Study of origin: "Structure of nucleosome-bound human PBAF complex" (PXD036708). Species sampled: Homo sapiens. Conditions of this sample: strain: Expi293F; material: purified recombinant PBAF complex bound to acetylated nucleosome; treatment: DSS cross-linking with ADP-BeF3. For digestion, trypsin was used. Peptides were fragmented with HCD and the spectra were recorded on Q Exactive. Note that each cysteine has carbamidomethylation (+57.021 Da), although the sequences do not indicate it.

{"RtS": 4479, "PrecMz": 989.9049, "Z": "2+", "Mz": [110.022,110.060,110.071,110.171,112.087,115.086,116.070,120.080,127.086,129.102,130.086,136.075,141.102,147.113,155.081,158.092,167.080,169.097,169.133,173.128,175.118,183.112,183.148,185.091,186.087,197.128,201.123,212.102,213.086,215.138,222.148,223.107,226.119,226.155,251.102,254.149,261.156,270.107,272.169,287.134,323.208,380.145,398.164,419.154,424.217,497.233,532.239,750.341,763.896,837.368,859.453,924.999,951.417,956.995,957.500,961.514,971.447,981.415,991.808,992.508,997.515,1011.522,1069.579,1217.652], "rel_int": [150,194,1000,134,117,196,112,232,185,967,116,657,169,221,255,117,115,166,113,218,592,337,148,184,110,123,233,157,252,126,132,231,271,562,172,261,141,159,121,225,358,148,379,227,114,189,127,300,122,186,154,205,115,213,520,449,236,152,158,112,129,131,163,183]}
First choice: [-17.0265]-QSYGLSM[+15.9949]DFNSPNDYNK (almost certain, 99%)
Modified residues: cyclisation to pyroglutamate on the N-terminus and oxidation on M7; Formula: C85H119N21O32S; Theoretical neutral mass: 1977.8051 Da; Mass error: -5.0 ppm; Matched intensity: 23%; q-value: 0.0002; From protein: AT-rich interactive domain-containing protein 2 (ARID2, Q68CP9); Protein positions: 144-160; Organism: Homo sapiens; Order not fixed by the main ion series: Q1-G4, S6-F9, P12-D14
Interpreted peaks: 147.113 y1, 261.156 y2, 424.217 y3, 750.341 y6, 837.368 y7, 951.417 y8, 419.154 b4, 532.239 b5, 129.102 y1-H2O, 130.086 y1-NH3, 120.080 imm. F, 136.075 imm. Y